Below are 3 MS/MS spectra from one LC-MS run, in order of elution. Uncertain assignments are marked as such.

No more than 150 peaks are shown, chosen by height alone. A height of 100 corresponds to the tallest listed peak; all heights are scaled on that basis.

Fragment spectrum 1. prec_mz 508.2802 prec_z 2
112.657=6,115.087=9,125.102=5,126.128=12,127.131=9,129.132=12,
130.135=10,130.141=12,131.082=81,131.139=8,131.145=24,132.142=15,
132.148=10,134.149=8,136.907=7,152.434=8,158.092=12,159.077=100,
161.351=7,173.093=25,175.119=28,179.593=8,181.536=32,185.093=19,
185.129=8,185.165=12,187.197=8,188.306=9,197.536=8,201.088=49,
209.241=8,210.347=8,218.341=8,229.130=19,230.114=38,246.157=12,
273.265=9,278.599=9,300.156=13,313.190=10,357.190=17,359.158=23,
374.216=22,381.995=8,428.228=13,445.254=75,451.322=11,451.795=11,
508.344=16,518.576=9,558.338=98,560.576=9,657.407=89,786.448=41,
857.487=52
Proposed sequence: unassigned

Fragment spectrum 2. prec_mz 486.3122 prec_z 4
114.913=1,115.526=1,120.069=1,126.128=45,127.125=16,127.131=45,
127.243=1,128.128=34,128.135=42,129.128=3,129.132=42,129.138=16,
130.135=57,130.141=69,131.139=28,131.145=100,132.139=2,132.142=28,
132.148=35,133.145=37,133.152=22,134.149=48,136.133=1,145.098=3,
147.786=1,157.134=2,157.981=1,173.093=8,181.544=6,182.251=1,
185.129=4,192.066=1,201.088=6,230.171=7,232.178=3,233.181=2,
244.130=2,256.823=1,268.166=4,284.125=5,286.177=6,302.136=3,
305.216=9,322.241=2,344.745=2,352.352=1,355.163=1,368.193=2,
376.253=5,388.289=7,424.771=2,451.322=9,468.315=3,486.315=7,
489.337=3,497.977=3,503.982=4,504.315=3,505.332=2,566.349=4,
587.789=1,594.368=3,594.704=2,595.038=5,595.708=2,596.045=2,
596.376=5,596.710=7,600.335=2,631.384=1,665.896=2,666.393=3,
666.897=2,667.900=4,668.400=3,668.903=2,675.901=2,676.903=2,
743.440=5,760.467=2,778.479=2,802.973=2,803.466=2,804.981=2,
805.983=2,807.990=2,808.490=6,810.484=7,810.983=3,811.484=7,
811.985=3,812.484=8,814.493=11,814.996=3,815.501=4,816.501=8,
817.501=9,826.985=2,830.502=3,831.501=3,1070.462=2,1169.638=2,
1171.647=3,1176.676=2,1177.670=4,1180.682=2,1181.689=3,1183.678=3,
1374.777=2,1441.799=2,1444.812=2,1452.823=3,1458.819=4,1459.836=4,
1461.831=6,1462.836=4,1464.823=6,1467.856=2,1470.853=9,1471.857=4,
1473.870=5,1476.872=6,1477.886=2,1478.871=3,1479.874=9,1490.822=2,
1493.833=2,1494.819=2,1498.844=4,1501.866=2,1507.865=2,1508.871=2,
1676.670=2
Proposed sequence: (+304.21)-ALRDAK(+304.21)LDK(+304.21) [fairly confident]
Matched peaks:
mz,ion
126.128,tag reporter
127.125,tag reporter
127.131,tag reporter
128.128,tag reporter
128.135,tag reporter
129.128,tag reporter
129.132,tag reporter
129.138,tag reporter
130.135,tag reporter
130.141,tag reporter
131.139,tag reporter
131.145,tag reporter
132.139,tag reporter
132.142,tag reporter
132.148,tag reporter
133.145,tag reporter
133.152,tag reporter
134.149,tag reporter
305.216,intact tag
376.253,b_1
451.322,y_1
486.315,precursor^4
489.337,b_2
497.977,b_8^3
566.349,y_2
743.440,b_4-NH3
760.467,b_4
831.501,b_5

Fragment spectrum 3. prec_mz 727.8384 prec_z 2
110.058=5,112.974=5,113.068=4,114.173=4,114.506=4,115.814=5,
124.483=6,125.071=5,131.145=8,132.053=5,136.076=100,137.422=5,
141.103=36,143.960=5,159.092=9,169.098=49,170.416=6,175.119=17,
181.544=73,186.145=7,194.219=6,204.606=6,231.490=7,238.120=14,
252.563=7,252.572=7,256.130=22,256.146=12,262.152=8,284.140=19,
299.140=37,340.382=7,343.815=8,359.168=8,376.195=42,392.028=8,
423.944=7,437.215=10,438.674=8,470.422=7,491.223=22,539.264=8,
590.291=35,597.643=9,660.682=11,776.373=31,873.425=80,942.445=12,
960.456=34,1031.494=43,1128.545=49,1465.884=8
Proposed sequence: unidentified

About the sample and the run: Origin (species): Mus musculus. The study asks whether chronic fluoxetine treatment in young adulthood changes the synaptic proteome of the cerebral cortex in the Ts65Dn Down syndrome mouse model compared with euploid littermates. Male trisomic and euploid mice received fluoxetine or water from 28 to 88 days of age (4 per group), and synaptic fractions were compared by multiplexed quantitative proteomics. Conditions of this sample: strain: Ts65Dn x B6C3F1 offspring; material: cerebral cortex synaptic fraction; extract: Triton-insoluble synaptic fraction. The protease here was trypsin. Spectra were acquired on Orbitrap Fusion.